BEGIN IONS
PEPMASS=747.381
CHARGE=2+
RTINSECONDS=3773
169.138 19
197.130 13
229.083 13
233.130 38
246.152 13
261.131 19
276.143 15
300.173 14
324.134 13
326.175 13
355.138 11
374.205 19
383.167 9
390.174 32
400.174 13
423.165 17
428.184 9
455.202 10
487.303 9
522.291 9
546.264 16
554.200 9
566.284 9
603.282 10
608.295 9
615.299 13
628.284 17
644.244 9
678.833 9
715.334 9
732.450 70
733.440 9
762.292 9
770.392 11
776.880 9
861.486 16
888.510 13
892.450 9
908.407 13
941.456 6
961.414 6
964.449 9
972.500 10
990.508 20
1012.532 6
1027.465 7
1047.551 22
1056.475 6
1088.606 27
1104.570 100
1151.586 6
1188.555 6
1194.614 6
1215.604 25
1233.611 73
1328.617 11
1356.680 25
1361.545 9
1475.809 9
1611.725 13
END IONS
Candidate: M[+15.9949]LEGGEEPLYIAR - 99%
PTMs: oxidation on M1
Formula: C65H104N16O22S
Matched intensity: 49%
Measured neutral mass: 1492.747 Da
Residues whose order the peaks leave open: M1-L2, P8-I11, A12-R13
What each peak is: b2-CH4SO+ (197.13) | a2+ (233.13) | y2+ (246.15) | b2+ (261.13) | b3-CH4SO+ (326.18) | b3+ (390.17) | y11-H2O++ (608.30) | y6+ (732.45) | b7+ (762.29) | y7+ (861.49) | y8-H2O+ (972.50) | y8+ (990.51) | y9+ (1047.55) | y10+ (1104.57) | y11-H2O+ (1215.60) | y11+ (1233.61)

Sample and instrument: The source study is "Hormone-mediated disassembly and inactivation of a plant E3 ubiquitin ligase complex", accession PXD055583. Sample origin: Arabidopsis thaliana. Digest: trypsin. Mass spectrometer used: TripleTOF 5600.